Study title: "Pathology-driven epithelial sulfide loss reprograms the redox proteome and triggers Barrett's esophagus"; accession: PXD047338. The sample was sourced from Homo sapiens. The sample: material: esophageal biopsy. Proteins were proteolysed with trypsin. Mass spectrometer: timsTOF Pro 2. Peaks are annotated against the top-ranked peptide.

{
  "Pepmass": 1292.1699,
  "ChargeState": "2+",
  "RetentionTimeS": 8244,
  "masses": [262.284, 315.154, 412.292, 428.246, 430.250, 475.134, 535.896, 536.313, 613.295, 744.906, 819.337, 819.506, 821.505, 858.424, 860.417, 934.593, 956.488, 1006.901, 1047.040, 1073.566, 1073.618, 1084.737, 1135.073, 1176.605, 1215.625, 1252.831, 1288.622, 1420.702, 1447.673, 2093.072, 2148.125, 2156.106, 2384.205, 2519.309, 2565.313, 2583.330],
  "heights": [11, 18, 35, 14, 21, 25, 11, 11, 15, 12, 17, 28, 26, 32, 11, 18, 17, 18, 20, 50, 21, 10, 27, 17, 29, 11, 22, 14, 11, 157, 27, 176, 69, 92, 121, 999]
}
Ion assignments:
428.246: b4
536.313: y4
819.506: y7
956.488: b9
1135.073: y20 2+
1447.673: b13
2156.106: y19
Likeliest peptide: VTNIPQGM(+15.99)VTDQFGM(+15.99)IGLLTFIR, probability 90%
Mods: oxidation on M8 and oxidation on M15
Error: +0.6 ppm
Explained intensity: 13%
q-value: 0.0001
Protein's organism: Homo sapiens
Neutral mass: 2582.325 Da